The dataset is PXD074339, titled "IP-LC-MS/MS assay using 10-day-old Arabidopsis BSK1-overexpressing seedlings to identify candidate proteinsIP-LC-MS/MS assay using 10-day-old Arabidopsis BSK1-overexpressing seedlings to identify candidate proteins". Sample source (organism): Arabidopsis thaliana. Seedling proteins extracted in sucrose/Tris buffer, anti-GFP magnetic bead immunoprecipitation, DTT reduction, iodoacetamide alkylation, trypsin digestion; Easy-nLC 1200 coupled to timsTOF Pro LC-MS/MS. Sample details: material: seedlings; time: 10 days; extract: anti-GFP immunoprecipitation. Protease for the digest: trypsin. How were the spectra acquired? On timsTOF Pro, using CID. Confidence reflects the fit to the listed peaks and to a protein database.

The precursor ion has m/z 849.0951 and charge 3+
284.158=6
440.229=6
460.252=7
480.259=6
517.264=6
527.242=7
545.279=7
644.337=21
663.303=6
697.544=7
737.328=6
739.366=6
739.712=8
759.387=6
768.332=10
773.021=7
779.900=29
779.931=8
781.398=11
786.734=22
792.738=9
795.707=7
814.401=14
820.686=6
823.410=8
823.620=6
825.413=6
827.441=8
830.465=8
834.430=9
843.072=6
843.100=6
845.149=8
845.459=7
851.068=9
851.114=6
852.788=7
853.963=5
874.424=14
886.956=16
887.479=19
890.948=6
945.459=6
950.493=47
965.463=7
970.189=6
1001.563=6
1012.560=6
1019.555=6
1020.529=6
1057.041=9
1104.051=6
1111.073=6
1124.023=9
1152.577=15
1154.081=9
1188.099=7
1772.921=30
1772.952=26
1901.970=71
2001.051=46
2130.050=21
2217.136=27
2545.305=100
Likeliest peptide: GLASSEVETLSPDC[Carbamidomethyl]IDKVALPESK
Match probability: 90%
Mods: carbamidomethylation on C14 | Formula: C108H181N27O41S | Mass error: +0.2 ppm | Matched intensity: 51% | Cleavages seen: 10 of 23 | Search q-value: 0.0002 | Measured neutral mass: 2544.263 Da | Residues whose order the peaks leave open: G1-L2, S11-L20, P21-K24
Peak annotations: 2545.305 precursor | 1901.970 y17 | 2001.051 y18 | 1772.921 y16 | 779.900 y14^2 | 2217.136 y20 | 644.337 b7 | 2130.050 y19 | 886.956 y16^2 | 1152.577 y21^2 | 874.424 b9 | 1057.041 y19-17^2 | 827.441 y15-18^2 | 1188.099 y22^2 | 460.252 y4 | 527.242 b6-18 | 843.100 precursor-18^3